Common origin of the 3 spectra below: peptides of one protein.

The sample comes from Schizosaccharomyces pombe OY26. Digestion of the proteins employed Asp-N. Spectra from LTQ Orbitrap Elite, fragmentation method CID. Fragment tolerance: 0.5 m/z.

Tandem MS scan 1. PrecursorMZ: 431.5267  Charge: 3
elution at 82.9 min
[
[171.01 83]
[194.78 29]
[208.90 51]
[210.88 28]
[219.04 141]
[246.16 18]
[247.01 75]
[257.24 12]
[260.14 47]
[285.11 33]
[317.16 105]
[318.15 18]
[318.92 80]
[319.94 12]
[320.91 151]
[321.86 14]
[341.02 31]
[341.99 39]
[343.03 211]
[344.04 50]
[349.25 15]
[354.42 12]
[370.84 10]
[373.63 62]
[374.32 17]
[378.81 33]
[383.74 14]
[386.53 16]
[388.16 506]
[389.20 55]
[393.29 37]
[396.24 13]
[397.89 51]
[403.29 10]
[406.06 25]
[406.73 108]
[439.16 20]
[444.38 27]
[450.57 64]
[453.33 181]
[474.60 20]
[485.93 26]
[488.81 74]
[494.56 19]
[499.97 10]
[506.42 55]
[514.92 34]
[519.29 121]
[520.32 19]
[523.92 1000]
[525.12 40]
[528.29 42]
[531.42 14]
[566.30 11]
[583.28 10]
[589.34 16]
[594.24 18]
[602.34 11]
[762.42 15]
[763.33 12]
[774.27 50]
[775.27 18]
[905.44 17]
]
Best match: DMFHGWMAARA
Confidence: 0.99
Also possible: none
Fragment matches: [(523.92, "y9^2"), (388.16, "y4"), (453.33, "b7^2"), (219.04, "a2"), (519.29, "y5"), (317.16, "y3"), (247.01, "b2"), (488.81, "b8^2"), (389.20, "y4+i"), (774.27, "b6"), (260.14, "y5^2"), (194.78, "y4^2"), (520.32, "y5+i"), (775.27, "b6+i")]

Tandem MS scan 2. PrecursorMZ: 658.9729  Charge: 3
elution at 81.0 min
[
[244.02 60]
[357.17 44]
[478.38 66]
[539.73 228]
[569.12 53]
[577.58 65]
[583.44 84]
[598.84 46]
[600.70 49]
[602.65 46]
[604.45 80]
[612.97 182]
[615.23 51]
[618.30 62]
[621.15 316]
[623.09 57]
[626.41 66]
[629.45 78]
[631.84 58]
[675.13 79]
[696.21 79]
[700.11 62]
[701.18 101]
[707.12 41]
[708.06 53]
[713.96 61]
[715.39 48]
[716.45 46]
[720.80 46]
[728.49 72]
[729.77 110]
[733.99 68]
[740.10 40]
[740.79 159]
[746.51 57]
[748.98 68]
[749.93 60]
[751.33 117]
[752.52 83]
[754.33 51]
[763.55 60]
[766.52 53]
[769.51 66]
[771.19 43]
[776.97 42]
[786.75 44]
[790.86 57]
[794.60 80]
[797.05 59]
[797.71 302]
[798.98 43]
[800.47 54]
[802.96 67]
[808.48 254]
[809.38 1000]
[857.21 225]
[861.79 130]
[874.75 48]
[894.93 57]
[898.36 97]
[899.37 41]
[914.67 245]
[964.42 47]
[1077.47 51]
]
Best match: DAANVHC[Carbamidomethyl]PVLFLC[Carbamidomethyl]SKDE
Confidence: 0.99
Also possible: none
Fragment matches: [(914.67, "b16^2"), (539.73, "b10^2"), (857.21, "b15^2"), (612.97, "b11^2"), (740.79, "b13-H2O^2 or b13-NH3^2"), (751.33, "y6"), (898.36, "y7"), (894.93, "y15^2"), (1077.47, "b10"), (964.42, "b9"), (899.37, "y7+i")]

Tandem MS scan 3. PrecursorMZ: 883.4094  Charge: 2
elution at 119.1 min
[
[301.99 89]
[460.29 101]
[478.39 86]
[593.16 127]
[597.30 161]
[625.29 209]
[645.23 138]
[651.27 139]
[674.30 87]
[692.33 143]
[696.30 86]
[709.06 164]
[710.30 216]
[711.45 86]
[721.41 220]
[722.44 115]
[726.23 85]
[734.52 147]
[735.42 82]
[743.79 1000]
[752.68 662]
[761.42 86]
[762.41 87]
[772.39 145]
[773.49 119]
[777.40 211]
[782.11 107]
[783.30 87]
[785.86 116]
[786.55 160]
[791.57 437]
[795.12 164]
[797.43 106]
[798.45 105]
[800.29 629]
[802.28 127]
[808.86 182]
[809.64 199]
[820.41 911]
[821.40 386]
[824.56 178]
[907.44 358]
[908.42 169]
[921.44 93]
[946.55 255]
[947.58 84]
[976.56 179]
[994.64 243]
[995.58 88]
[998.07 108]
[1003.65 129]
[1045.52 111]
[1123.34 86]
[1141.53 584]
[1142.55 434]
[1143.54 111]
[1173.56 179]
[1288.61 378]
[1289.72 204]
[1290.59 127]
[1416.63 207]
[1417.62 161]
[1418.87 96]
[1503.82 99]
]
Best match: DEGYQKVSSFFQSLM
Confidence: 0.99
Also possible: none
Fragment matches: [(820.41, "b7"), (752.68, "b13^2 or y13-H2O^2"), (1141.53, "b10"), (1142.55, "b10+i"), (821.40, "b7+i"), (1288.61, "b11"), (907.44, "b8"), (946.55, "y8"), (721.41, "b6"), (625.29, "y5"), (1416.63, "b12"), (1289.72, "b11+i"), (808.86, "b14^2"), (976.56, "b9-H2O"), (1173.56, "y10"), (908.42, "b8+i"), (1417.62, "b12+i"), (772.39, "y6"), (651.27, "y11^2"), (593.16, "b5"), (722.44, "b6+i"), (1045.52, "y9"), (460.29, "y4-H2O"), (1503.82, "b13 or y13-H2O"), (301.99, "b3"), (478.39, "y4"), (761.42, "y13^2"), (947.58, "y8+i")]

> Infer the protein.
Uncharacterized AIM2 family protein C30D10.14 (SPBC30D10.14, O14359).

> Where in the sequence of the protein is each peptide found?
DAANVHCPVLFLCSKDE (169-185), DMFHGWMAARA (213-223), DEGYQKVSSFFQSLM (235-249).

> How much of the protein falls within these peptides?
43 of 249 residues covered (17%).